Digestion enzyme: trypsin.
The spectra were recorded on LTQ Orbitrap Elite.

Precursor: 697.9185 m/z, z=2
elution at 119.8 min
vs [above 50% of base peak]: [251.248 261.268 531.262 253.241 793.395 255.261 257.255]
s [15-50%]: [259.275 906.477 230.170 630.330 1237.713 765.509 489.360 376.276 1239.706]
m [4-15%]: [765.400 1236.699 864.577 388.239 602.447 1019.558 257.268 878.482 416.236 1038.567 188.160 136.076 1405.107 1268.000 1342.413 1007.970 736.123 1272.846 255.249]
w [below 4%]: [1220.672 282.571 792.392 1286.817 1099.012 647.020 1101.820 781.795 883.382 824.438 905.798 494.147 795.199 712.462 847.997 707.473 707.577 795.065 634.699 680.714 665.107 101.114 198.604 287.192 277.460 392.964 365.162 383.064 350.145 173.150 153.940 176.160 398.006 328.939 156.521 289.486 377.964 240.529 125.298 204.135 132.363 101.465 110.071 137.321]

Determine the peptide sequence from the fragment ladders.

Converting the precursor at m/z 697.9185 (2+) to neutral mass gives 1393.822 Da.

From the C-terminus, the y series, with water plus one proton (19.018) as its origin:
y1 376.276: +357.258 = K(+229.16)
y2 489.360: +113.084 = L/I
y3 602.447: +113.087 = L/I
y4 765.509: +163.062 = Y
y5 864.577: +99.068 = V
The whole peptide (MH+) lies 530.25 above the last y ion, matching a mass that would fit D + W, after taking off the terminal +229.16

Series: b; read from: N-terminus; start: a proton (1.007):
b1 287.192: +286.185 = G with the terminal +229.16
b2 416.236: +129.044 = E
b3 531.262: +115.026 = D
b4 630.330: +99.068 = V
b5 793.395: +163.065 = Y
b6 906.477: +113.082 = L/I
b7 1019.558: +113.081 = L/I
Interval from the last b ion to the full peptide (MH+ less H2O): 357.26 = K(+229.16)

The peptide matched here is [TMT6plex]-GEDVYIIK[TMT6plex]; its mass is calculated as 1393.822 Da. Note that the steps do not separate L from I.

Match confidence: 99%
Peak annotations:
376.276	y1
489.360	y2
602.447	y3
765.509	y4
864.577	y5
287.192	b1
416.236	b2
531.262	b3
630.330	b4
793.395	b5
906.477	b6
1019.558	b7
388.239	a2
765.400	a5
878.482	a6
136.076	imm. Y
230.170	intact tag